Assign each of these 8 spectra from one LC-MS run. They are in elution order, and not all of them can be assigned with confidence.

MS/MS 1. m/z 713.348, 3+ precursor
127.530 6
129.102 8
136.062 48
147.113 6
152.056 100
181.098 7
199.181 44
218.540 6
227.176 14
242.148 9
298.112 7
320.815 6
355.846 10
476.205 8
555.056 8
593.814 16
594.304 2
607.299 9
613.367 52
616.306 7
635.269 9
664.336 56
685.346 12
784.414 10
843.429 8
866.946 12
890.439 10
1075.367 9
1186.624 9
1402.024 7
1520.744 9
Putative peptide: LLQTTNNS[+79.9663]PM[+15.9949]NSKPQQIK (more likely than not, 80%) or LLQT[+79.9663]TNNSPM[+15.9949]NSKPQQIK (less likely, 5%)
Taxon: Homo sapiens
What each peak is, assuming the first: 129.102 y1-18; 147.113 y1; 199.181 a2; 227.176 b2; 593.814 y10^2; 613.367 y5; 685.346 y12-98^2; 1186.624 y10

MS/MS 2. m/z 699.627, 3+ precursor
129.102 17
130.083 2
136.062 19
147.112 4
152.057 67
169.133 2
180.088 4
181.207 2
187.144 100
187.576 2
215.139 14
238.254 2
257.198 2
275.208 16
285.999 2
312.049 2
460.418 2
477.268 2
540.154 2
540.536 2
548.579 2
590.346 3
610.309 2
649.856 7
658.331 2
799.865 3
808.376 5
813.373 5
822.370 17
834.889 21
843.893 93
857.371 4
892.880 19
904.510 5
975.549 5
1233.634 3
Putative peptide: TIAS[+79.9663]DS[+79.9663]EEEAGKELSDKK (almost certain, 99%)
Formula: C79H135N21O41P2; Theoretical neutral mass: 2095.8600 Da; Bonds covered: 8 of 17; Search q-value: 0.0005; Taxon: Homo sapiens; Order not shown by the fragments: T1-I2, A3-E7, G11-E13, S15-D16
What each peak is: 129.102 y1-18; 147.112 y1; 187.144 a2; 215.139 b2; 257.198 y2-18; 275.208 y2; 477.268 y4; 590.346 y5; 857.371 y15-98^2; 892.880 y16-98^2; 904.510 y8; 975.549 y9; 1233.634 y11

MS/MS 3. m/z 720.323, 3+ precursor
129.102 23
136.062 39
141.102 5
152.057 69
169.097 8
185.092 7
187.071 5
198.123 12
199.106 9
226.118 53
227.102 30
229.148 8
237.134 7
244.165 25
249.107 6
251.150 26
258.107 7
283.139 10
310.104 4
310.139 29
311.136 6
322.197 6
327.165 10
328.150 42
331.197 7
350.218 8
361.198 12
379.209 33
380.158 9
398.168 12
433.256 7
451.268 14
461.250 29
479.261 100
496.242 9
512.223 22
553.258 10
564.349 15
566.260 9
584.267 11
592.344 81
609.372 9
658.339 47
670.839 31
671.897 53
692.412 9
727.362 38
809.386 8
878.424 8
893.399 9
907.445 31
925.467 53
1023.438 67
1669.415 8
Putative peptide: EGAASPAPETPQPTS[+79.9663]PETSPK (highly likely, 90%)
Formula: C88H140N23O38P; Theoretical neutral mass: 2157.9467 Da; Bonds covered: 7 of 20; Taxon: Homo sapiens; Order not shown by the fragments: E1-G2, A4-A7, P8-Q12, P13-S15, P16-T18, P20-K21
What each peak is: 129.102 y1-18; 187.071 b2; 244.165 y2; 258.107 b3; 310.139 PET-18 internal; 311.136 b4-18; 327.165 TPQ internal; 328.150 PET internal; 331.197 y3; 398.168 b5-18; 496.242 PAPET internal; 512.223 y9^2; 553.258 PETPQ internal; 566.260 b7-18; 584.267 b7; 658.339 y6; 727.362 y7-98; 893.399 b10-18; 925.467 y9-98; 1023.438 y9

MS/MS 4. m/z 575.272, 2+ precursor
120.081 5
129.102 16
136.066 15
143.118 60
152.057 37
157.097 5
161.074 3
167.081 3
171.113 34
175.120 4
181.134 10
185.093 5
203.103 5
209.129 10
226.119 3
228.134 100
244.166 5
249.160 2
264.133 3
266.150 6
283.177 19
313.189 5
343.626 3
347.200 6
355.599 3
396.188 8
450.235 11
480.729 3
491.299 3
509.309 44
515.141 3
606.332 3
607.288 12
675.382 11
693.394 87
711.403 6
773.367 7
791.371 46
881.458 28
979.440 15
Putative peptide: AVGMPSPVS[+79.9663]PK (almost certain, 99%)
Formula: C47H81N12O17PS; Theoretical neutral mass: 1148.5301 Da; Bonds covered: 5 of 10; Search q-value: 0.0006; Taxon: Homo sapiens; Order not shown by the fragments: A1-V2, P5-S6, P7-S9, P10-K11
What each peak is: 129.102 y1-18; 143.118 a2; 157.097 VG internal; 167.081 PS-18 internal; 171.113 b2; 185.093 PS internal; 228.134 b3; 244.166 y2; 313.189 y3-98; 347.200 y7-98^2; 396.188 y7^2; 509.309 y5-98; 607.288 y5; 693.394 y7-98; 773.367 y7-18; 791.371 y7; 881.458 y9-98; 979.440 y9

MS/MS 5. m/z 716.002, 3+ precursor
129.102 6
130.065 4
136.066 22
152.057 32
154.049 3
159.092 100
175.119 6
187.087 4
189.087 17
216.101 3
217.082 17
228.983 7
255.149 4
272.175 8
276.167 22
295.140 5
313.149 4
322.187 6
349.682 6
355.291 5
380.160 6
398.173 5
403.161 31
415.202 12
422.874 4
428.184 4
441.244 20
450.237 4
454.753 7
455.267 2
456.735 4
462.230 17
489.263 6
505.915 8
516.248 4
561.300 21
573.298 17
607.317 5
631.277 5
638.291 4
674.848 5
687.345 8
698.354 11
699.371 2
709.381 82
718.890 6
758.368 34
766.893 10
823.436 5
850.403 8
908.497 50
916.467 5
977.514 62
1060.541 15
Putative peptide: SEWLDPSQKS[+79.9663]PLHVGETR (almost certain, 99%)
Formula: C90H141N26O33P; Theoretical neutral mass: 2144.9892 Da; Bonds covered: 10 of 17; Taxon: Homo sapiens; Order not shown by the fragments: S1-E2, P6-S10, P11-L12, G15-E16
What each peak is: 159.092 imm(W); 175.119 y1; 189.087 a2; 217.082 b2; 276.167 y2; 295.140 PSQ-18 internal; 313.149 PSQ internal; 349.682 y6^2; 403.161 b3; 441.244 PSQK internal; 454.753 y8^2; 462.230 y4; 489.263 y9-98^2; 516.248 b4; 561.300 y5; 631.277 b5; 698.354 y6; 709.381 y13-98^2; 758.368 y13^2; 766.893 y14-98^2; 823.436 y15-98^2; 908.497 y8; 916.467 y16-98^2; 977.514 y9-98

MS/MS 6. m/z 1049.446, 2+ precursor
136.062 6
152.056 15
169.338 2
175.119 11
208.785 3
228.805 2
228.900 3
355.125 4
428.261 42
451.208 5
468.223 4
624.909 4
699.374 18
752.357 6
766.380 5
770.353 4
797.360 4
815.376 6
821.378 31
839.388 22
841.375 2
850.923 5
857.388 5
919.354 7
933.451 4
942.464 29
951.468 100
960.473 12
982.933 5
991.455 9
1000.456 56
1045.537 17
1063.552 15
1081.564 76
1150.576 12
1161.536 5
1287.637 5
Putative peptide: AMVS[+79.9663]PFHS[+79.9663]PPSTPSSPGVR (less likely, 35%) or AMVS[+79.9663]PFHSPPST[+79.9663]PSSPGVR (less likely, 30%) or AMVS[+79.9663]PFHSPPS[+79.9663]TPSSPGVR (less likely, 15%)
Taxon: Homo sapiens
What each peak is, assuming the first: 175.119 y1; 428.261 y4; 468.223 b5-98; 699.374 y7; 752.357 b7-98; 766.380 y15-98^2; 815.376 y15^2; 919.354 b8-98; 1000.456 prec-98^2; 1063.552 y11-18; 1081.564 y11; 1150.576 y12-98; 1287.637 y13-98

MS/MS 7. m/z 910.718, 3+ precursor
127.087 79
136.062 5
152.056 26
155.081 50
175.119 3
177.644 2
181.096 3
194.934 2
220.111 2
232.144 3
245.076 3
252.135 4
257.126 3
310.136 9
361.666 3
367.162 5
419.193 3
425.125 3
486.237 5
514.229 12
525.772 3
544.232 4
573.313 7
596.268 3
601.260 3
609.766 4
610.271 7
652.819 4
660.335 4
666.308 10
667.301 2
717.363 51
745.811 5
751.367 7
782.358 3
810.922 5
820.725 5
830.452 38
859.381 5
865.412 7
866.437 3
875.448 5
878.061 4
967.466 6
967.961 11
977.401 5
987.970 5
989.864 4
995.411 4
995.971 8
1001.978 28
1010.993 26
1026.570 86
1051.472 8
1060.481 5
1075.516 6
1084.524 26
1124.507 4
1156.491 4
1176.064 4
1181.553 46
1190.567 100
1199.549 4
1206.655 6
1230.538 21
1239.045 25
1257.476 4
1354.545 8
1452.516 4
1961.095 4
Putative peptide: GPPDFSS[+79.9663]DEEREPT[+79.9663]PVLGSGAAAAGR (more likely than not, 80%) or GPPDFS[+79.9663]SDEEREPT[+79.9663]PVLGSGAAAAGR (less likely, 20%)
Taxon: Homo sapiens
What each peak is, assuming the first: 127.087 a2; 155.081 b2; 175.119 y1; 232.144 y2; 245.076 DE internal; 252.135 b3; 367.162 b4; 486.237 a5; 514.229 b5; 544.232 EERE internal; 573.313 y7; 601.260 b6; 652.819 y14^2; 660.335 y8; 717.363 y9; 810.922 y17-98^2; 830.452 y10; 875.448 y18-98^2; 878.061 prec-98^3; 1026.570 y12; 1190.567 y13-17; 1206.655 y14-98

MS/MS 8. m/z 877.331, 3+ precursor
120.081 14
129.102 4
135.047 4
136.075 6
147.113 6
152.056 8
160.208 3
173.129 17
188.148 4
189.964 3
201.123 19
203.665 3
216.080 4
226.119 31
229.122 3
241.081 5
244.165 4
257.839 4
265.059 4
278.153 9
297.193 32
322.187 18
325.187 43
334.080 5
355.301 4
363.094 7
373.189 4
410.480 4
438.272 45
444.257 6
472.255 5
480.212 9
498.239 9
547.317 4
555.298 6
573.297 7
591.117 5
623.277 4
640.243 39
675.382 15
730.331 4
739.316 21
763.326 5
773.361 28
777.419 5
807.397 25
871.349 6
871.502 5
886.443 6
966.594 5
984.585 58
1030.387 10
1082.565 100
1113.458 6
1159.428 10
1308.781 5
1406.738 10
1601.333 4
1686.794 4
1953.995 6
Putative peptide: S[+79.9663]PSMISNDSETLEEC[+57.0215]MVC[+57.0215]SDMK (highly likely, 90%)
Formula: C99H165N26O45PS5; Theoretical neutral mass: 2628.9763 Da; Bonds covered: 8 of 21; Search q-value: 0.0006; Taxon: Homo sapiens; Order not shown by the fragments: S1-P2, S3-E13, C15-M16, S19-D20
What each peak is: 129.102 y1-18; 147.113 y1; 265.059 b2; 278.153 y2; 334.080 b3-18; 480.212 y4; 498.239 b5-98; 640.243 y5; 739.316 y6; 1030.387 y8; 1159.428 y9

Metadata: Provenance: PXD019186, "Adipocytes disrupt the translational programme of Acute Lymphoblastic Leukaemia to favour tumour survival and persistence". Sample source (organism): Homo sapiens. The study asks how bone marrow adipocytes change the signalling of acute lymphoblastic leukaemia cells. Nalm-6 cells were co-cultured with 3T3-L1 adipocytes or pre-adipocytes for 24 or 72 h, then profiled by label-free phosphoproteomics. There were two biological replicates per condition, each injected twice. Recorded for this sample: strain: Nalm-6; material: leukaemia cells isolated from co-culture; health: acute lymphoblastic leukaemia; medium: RPMI 1640 with 10% FBS; extract: phosphopeptides (TiO2 enrichment). Enzyme used for proteolysis: trypsin. The instrument was Q Exactive.